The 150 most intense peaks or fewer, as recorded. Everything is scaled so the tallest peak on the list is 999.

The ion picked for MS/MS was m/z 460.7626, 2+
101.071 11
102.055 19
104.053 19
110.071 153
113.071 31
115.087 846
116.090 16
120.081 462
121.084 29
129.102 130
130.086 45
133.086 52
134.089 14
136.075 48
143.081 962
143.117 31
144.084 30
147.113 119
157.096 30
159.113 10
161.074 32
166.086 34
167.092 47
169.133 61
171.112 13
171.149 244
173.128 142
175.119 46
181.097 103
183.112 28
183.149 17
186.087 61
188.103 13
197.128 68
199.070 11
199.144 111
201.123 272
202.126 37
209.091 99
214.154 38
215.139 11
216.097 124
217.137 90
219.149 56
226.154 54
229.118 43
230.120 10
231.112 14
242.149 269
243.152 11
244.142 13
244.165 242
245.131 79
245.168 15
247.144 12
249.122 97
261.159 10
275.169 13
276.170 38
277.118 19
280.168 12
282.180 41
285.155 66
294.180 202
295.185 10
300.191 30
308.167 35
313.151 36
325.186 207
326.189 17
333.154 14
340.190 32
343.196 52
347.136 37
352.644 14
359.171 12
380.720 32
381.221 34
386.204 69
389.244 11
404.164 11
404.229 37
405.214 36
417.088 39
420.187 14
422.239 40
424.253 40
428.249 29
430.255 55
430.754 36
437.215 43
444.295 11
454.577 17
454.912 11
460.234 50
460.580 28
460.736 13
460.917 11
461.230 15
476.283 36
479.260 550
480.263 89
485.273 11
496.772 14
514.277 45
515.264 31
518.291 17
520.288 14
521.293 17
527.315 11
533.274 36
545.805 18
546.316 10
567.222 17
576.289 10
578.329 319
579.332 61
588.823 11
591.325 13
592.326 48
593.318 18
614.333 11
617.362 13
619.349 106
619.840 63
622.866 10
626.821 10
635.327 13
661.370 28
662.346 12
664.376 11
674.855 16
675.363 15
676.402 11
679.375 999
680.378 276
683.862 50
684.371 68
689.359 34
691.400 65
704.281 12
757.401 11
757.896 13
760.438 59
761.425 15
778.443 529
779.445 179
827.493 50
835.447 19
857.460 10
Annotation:
* 147.113 = y1
* 294.180 = y2
* 422.239 = y3
* 479.260 = y4
* 578.329 = y5
* 679.375 = y6
* 340.190 = y6++
* 778.443 = y7
* 143.081 = b1
* 242.149 = b2
* 343.196 = b3
* 129.102 = y1-H2O
* 130.086 = y1-NH3
* 276.170 = y2-H2O
* 404.229 = y3-H2O
* 405.214 = y3-NH3
* 661.370 = y6-H2O
* 662.346 = y6-NH3
* 760.438 = y7-H2O
* 380.720 = y7-H2O++
* 325.186 = b3-H2O
* 424.253 = b4-H2O
* 115.087 = a1
* 214.154 = a2
* 157.096 = internal-VG
* 173.128 = internal-VT-CO
* 183.112 = internal-VT-H2O
* 186.087 = internal-GQ
* 201.123 = internal-VT
* 282.180 = internal-VTV-H2O
* 285.155 = internal-VGQ
* 300.191 = internal-VTV
* 333.154 = internal-GQF
* 386.204 = internal-TVGQ
* 101.071 = imm. Q
* 120.081 = imm. F
* 116.090 = a1 iso1
* 121.084 = imm. F iso1
* 144.084 = b1 iso1
* 202.126 = internal-VT iso1
* 243.152 = b2 iso1
* 295.185 = y2 iso1
* 326.189 = b3-H2O iso1
* 480.263 = y4 iso1
* 579.332 = y5 iso1
* 680.378 = y6 iso1
* 779.445 = y7 iso1
Hits:
  [Carbamyl]-VVTVGQFK - 0.99
Modifications: carbamylation on the N-terminus; Formula: C42H69N11O12; Theoretical neutral mass: 919.5127 Da; Error: -2.2 ppm; From protein: Vacuolar protein sorting-associated protein 29 (VPS29, Q9UBQ0); Position in protein: 74-81; Species: Homo sapiens; Neutral mass: 919.511 Da; Stretches of unproven order: none

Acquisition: Taxon: Homo sapiens. Recorded for this sample: material: cell line; strain: 59M. Proteolysis was carried out with trypsin. Fragmentation was done with HCD.